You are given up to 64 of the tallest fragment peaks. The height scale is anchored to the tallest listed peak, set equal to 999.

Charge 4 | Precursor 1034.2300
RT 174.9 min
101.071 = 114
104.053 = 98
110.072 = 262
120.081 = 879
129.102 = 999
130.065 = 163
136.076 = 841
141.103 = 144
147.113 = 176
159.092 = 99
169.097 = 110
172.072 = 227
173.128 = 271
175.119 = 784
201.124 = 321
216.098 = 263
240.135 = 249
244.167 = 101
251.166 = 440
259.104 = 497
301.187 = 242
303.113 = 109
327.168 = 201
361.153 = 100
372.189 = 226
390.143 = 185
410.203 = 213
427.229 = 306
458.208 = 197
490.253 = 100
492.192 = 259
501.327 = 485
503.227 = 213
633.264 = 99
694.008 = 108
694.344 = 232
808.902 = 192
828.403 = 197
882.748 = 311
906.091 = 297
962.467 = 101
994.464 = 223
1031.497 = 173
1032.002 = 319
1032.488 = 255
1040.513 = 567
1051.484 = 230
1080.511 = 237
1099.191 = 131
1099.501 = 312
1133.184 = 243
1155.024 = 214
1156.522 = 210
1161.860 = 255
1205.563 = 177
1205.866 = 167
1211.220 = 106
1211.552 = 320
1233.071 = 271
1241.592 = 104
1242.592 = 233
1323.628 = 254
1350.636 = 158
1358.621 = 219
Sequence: LSGNMFSTGSGNTYAYGVMDSGYRPNLSPEEAYDLGRR isolated at M+1
How sure: 85%
Formula: C177H266N50O61S2; Calculated mass: 4131.8691 Da; Bond coverage: 12 of 37; Protein match: Proteasome subunit beta type-8 (PSMB8, P28062); Taxon: Homo sapiens; Observed mass: 4132.891 Da (M+1 peak); Order not fixed by the main ion series: L1-S2, G3-N4, S7-T8, G9-Y14, A15-Y16, G17-D20, S21-R24, P25-E30, E31-D34, L35-R37
Assigned peaks:
mz,ion
104.053,imm(M)
120.081,imm(F)
136.076,imm(Y)
172.072,internal GN
173.128,a2
175.119,y1
201.124,b2
216.098,internal NT
240.135,b3-H2O
251.166,y4²⁺
259.104,internal SGN
303.113,internal GNM
327.168,y8³⁺
372.189,b4
390.143,internal SGNM
490.253,y8²⁺
501.327,y4
503.227,b5
633.264,b6-NH3
694.008,y18³⁺
694.344,y12-H2O²⁺
808.902,y14²⁺
906.091,y24³⁺
962.467,y8-NH3
1031.497,y18-H2O²⁺
1032.002,y18-NH3²⁺
1040.513,y18²⁺
1099.191,y30³⁺
1155.024,y20-NH3²⁺
1161.860,y32³⁺
1233.071,y22-NH3²⁺
1241.592,y22²⁺
1358.621,y24²⁺

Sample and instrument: The sample is from Homo sapiens. Conditions of this sample: material: peripheral blood mononuclear cells; treatment: inflammatory stimulation plus dexamethasone; extract: cytoplasmic proteins. The proteins were cleaved with trypsin. Note that fragmentation was by HCD.